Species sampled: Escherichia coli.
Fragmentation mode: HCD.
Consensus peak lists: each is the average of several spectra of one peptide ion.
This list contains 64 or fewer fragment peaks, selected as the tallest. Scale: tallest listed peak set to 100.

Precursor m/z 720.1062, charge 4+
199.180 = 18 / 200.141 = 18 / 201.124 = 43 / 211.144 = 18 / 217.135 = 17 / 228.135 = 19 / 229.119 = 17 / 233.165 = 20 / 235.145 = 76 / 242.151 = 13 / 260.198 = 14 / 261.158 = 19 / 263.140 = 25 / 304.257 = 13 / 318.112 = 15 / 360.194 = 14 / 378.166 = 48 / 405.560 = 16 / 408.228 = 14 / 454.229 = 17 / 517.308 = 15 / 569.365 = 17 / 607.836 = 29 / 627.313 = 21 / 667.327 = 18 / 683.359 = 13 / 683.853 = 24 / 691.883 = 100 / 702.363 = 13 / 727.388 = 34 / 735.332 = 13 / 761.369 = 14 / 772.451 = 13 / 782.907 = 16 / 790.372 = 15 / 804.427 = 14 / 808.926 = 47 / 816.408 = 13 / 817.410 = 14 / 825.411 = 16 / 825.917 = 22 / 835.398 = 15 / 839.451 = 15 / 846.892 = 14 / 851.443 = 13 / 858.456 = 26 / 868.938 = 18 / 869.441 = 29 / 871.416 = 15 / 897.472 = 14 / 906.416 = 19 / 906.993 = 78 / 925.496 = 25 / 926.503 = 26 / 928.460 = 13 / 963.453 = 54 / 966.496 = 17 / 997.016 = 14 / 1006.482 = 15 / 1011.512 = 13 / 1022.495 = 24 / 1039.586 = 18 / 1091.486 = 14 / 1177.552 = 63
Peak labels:
m/z 607.84: y11^2
m/z 405.56: y11^3
m/z 691.88: y13^2
m/z 808.93: y15^2
m/z 858.46: y16^2
m/z 906.99: y17^2
m/z 839.45: y8-H2O
m/z 683.36: y13-NH3^2
m/z 360.19: int(PVY)
Peptide: ENFDEWMIPVYAPAPFIPVRGEGSR, 0.90
Modifications: none
Chemical formula: C133H193N33O37S
Protein match: Succinylornithine transaminase (astC, P77581)
Location: 8-32
Organism: Escherichia coli
Order not fixed by the main ion series: E1-I8, Y11-A12, P13-A14, P15-R25